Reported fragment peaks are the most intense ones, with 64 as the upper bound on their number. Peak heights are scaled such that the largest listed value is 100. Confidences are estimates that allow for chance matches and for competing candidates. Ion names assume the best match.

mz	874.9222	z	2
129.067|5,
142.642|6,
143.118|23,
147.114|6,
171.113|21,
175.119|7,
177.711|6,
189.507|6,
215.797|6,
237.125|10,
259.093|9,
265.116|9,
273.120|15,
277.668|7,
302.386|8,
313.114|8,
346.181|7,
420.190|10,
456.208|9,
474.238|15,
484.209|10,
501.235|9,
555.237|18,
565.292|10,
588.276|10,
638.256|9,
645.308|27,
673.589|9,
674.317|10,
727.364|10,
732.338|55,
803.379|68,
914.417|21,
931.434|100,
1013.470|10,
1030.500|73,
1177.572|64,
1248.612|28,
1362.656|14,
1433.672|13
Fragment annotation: {"int(GA)": 129.07, "a2": 143.12, "b2": 171.11, "y1": 175.12, "int(SNA)": 273.12, "y3": 346.18, "int(SNAF)": 420.19, "y5": 474.24, "b5-17": 484.21, "b5": 501.24, "b6-17": 555.24, "y6": 588.28, "y7": 645.31, "y8": 732.34, "y9": 803.38, "y10-17": 914.42, "y10": 931.43, "y11-17": 1013.47, "y11": 1030.50, "y12": 1177.57, "y13": 1248.61, "y14": 1362.66}
Peptide call: GLESNAFVQASGNGANGR - confident
Modifications: none | Chemical formula: C71H113N25O27 | Precursor mass error: +3.5 ppm | Explained intensity: 80% | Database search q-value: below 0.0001 | Measured neutral mass: 1747.830 Da | Stretches of unproven order: G1-L2, E3-S4, G14-A15, N16-G17

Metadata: The proteins had been digested by trypsin. The fragments were produced by HCD.